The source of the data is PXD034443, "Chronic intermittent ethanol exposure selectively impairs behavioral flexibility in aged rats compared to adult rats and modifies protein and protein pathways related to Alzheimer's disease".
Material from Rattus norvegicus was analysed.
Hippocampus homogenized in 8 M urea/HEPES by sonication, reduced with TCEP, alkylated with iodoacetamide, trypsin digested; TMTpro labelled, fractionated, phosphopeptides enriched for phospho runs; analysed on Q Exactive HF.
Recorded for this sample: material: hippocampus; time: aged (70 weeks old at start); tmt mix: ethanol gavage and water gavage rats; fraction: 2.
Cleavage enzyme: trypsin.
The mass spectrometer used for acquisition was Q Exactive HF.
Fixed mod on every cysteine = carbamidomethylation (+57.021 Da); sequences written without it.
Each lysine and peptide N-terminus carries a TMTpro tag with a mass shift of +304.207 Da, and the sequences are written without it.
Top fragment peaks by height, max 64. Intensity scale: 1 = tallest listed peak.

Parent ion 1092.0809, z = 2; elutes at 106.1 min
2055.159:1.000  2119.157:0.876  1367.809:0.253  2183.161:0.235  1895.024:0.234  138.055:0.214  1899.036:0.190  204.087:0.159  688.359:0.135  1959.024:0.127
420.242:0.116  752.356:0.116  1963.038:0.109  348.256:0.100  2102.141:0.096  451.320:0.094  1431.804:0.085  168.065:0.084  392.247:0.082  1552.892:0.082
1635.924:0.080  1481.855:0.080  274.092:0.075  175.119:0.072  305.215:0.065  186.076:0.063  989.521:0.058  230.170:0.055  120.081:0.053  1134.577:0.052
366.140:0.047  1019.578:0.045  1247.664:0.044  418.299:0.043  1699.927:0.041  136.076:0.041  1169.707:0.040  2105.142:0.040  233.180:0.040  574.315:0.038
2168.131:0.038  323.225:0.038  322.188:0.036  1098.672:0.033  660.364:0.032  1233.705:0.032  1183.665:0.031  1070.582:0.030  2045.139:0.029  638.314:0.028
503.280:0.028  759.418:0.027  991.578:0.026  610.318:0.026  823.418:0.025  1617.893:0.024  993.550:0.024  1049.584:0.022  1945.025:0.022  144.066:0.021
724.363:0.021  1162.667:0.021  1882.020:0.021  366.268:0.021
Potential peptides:
#1 DM[+15.9949]ANPTALLLSAVMM[+15.9949]LR (45%)
#2 DM[+15.9949]ANPTALLLSAVM[+15.9949]MLR (45%)
The fragments leave the site open.
Protein's organism: Rattus norvegicus
Precursor neutral mass: 2182.147 Da
Annotation (first sequence):
175.119: y1
823.418: y7
1049.584: y9
1162.667: y10
1233.705: y11
1431.804: y13
420.242: b1
638.314: b3
752.356: b4
1134.577: b8
1247.664: b9
1617.893: b13
759.418: y7-CH4SO
1098.672: y10-CH4SO
1169.707: y11-CH4SO
1367.809: y13-CH4SO
1481.855: y14-CH4SO
1552.892: y15-CH4SO
1699.927: y16-CH4SO
503.280: b2-CH4SO
574.315: b3-CH4SO
688.359: b4-CH4SO
1070.582: b8-CH4SO
1183.665: b9-CH4SO
392.247: a1
610.318: a3
724.363: a4
2183.161: p
305.215: tag ion